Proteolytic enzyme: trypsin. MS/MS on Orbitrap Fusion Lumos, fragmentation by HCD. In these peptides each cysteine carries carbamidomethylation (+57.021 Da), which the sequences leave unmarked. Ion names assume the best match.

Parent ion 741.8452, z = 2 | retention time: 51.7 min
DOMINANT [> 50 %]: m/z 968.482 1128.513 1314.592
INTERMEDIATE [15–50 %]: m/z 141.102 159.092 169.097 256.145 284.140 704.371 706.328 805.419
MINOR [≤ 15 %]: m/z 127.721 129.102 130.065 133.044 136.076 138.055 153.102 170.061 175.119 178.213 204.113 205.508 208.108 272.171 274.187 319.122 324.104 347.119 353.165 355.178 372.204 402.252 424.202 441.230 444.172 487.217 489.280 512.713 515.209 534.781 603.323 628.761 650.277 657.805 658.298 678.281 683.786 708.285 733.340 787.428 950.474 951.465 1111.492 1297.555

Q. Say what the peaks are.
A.
175.119,y1 +R
274.187,y2 +V
489.280,y4 +SQ
603.323,y5 +N
704.371,y6 +T
805.419,y7 +T
968.482,y8 +Y
1128.513,y9 +C
1314.592,y10 +W
657.805,y10++
706.328,y11++ +P
169.097,b2 +AP
355.178,b3 +W
515.209,b4 +C
950.474,y8-H2O
1111.492,y9-NH3
1297.555,y10-NH3
141.102,a2
487.217,a4
256.145,int. PW-CO
284.140,int. PW
319.122,int. WC-CO
324.104,int. CY
347.119,int. WC
444.172,int. PWC
708.285,int. PWCYT
133.044,imm(C(cam))
136.076,imm(Y)
159.092,imm(W)

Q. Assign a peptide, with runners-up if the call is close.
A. APWCYTTNSQVR
ID confidence: 0.99

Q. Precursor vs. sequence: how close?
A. The expected m/z is 741.8434, making the error +2.5 ppm.

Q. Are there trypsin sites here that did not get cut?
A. None present.

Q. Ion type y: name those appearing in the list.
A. y1, y2, y4, y5, y6, y7, y8, y9, y10 and y11.

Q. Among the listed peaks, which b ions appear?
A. b2, b3 and b4.